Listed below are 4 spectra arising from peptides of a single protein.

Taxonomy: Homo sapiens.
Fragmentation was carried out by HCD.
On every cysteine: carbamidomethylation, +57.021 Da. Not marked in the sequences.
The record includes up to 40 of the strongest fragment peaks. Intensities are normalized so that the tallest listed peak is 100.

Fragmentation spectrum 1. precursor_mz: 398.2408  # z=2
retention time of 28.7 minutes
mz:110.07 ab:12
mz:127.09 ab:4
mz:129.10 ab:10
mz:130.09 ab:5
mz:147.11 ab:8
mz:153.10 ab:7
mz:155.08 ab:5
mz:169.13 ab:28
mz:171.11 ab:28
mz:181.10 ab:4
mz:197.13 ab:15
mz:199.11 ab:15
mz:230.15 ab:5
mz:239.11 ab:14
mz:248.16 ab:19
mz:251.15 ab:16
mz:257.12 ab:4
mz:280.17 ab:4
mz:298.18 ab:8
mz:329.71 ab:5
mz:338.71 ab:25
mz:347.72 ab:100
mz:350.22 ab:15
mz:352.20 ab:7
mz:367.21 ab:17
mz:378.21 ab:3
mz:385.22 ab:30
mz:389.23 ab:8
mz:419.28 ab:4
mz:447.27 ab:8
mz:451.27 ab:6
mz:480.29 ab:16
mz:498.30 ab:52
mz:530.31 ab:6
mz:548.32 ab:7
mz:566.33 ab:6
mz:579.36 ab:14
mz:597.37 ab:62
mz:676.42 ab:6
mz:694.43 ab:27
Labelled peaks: 110.07 immonium H; 129.10 y1-H2O; 130.09 y1-NH3; 147.11 y1; 169.13 internal PV-CO; 171.11 a2; 181.10 b2-H2O; 197.13 internal PV; 199.11 b2; 230.15 y2-H2O; 239.11 internal HT; 248.16 y2; 251.15 internal IH; 280.17 b3-H2O; 298.18 b3; 338.71 y6-H2O++; 347.72 y6++; 350.22 internal VIH; 352.20 internal IHT; 367.21 y3-H2O; 385.22 y3; 389.23 prec-H2O++; 447.27 internal PVIH; 451.27 internal VIHT; 480.29 y4-H2O; 498.30 y4; 530.31 b5-H2O; 548.32 b5; 579.36 y5-H2O; 597.37 y5; 676.42 y6-H2O; 694.43 y6
Peptide call: TPVIHTK
Assignment confidence: 99%

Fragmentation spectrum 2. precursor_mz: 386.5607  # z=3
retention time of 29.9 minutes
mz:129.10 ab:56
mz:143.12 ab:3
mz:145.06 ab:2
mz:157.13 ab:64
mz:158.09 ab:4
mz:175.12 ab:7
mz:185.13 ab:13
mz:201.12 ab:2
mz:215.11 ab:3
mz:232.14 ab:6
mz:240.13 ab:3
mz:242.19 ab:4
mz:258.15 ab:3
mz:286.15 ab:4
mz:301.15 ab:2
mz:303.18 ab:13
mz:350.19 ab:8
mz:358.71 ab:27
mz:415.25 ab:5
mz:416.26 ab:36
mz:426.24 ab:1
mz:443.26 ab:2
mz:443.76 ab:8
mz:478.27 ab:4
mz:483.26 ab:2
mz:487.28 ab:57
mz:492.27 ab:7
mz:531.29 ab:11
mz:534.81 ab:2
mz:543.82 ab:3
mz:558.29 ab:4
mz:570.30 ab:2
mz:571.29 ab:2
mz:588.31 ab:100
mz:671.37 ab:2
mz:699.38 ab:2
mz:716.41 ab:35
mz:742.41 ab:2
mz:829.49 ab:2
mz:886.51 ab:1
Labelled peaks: 145.06 internal SG; 157.13 a2; 158.09 y1-NH3; 175.12 y1; 185.13 b2; 201.12 internal LS; 215.11 y2-NH3; 232.14 y2; 240.13 internal LSG-H2O; 242.19 internal LK; 258.15 internal LSG; 301.15 internal KGD; 303.18 y3; 350.19 y7-NH3++; 358.71 y7++; 415.25 y8++; 416.26 y4; 443.76 y9++; 478.27 y10-H2O++; 487.28 y10++; 531.29 y5; 534.81 y11-H2O++; 543.82 y11++; 570.30 y6-H2O; 571.29 y6-NH3; 588.31 y6; 699.38 y7-NH3; 716.41 y7; 742.41 b8; 829.49 y8; 886.51 y9
Peptide call: ALSGLKGDLAGR
Assignment confidence: 99%

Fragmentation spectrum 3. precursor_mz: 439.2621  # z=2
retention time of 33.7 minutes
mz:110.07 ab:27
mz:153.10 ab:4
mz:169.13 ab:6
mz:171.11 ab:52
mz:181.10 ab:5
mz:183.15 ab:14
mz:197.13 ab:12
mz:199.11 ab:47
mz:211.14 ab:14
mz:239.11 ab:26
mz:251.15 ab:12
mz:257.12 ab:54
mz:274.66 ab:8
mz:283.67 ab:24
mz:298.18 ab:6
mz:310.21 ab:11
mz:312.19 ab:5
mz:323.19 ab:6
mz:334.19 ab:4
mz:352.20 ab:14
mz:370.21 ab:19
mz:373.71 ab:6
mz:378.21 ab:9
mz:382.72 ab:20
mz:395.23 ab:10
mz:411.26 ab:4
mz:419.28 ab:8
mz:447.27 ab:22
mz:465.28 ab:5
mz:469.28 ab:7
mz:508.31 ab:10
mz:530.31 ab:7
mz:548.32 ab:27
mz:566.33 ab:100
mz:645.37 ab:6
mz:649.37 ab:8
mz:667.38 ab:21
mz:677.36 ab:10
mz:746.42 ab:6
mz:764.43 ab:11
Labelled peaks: 110.07 immonium H; 169.13 internal PV-CO; 171.11 internal PT-CO; 181.10 internal PT-H2O; 183.15 a2; 197.13 internal PV; 199.11 internal PT; 211.14 b2; 239.11 y2-H2O; 251.15 internal IH; 257.12 y2; 274.66 y5-H2O++; 283.67 y5++; 298.18 internal TPV; 310.21 internal PVI; 312.19 b3; 334.19 y6++; 352.20 y3-H2O; 370.21 y3; 373.71 y7-H2O++; 382.72 y7++; 395.23 internal PTPV; 411.26 internal TPVI; 447.27 internal PVIH; 469.28 y4; 508.31 b5; 548.32 y5-H2O; 566.33 y5; 645.37 internal PTPVIH; 649.37 y6-H2O; 667.38 y6; 746.42 y7-H2O; 764.43 y7
Peptide call: IPTPVIHT
Assignment confidence: 99%

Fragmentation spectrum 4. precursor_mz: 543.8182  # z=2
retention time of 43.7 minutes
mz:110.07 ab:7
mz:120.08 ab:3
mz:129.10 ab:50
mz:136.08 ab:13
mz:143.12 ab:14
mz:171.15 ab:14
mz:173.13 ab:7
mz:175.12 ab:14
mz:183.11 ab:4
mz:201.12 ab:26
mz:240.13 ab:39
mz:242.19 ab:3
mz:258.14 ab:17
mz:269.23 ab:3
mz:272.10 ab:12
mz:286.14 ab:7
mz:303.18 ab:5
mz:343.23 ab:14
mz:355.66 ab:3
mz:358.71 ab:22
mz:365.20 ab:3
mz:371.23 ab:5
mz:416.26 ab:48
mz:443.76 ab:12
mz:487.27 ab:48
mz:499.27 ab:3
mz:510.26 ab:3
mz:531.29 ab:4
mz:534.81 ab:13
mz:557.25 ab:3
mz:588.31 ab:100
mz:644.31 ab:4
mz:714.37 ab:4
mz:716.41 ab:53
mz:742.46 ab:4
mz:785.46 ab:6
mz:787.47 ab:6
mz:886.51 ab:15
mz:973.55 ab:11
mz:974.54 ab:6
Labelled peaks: 173.13 a2; 175.12 y1; 183.11 b2-H2O; 201.12 b2; 240.13 b3-H2O; 242.19 internal LK; 258.14 b3; 286.14 internal GDL; 303.18 y3; 343.23 a4; 358.71 y7++; 371.23 b4; 416.26 y4; 443.76 y9++; 487.27 y10++; 531.29 y5; 534.81 prec-H2O++; 588.31 y6; 716.41 y7; 886.51 y9; 973.55 y10
Peptide call: LSGLKGDLAGR
Assignment confidence: 99%

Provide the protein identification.
Creatine kinase U-type, mitochondrial (CKMT1A, P12532).

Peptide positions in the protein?
ALSGLKGDLAGR (194-205), LSGLKGDLAGR (195-205), IPTPVIHT (408-415), TPVIHTK (410-416).

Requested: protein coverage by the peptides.
Coverage by residue: 21 of 417 (5%).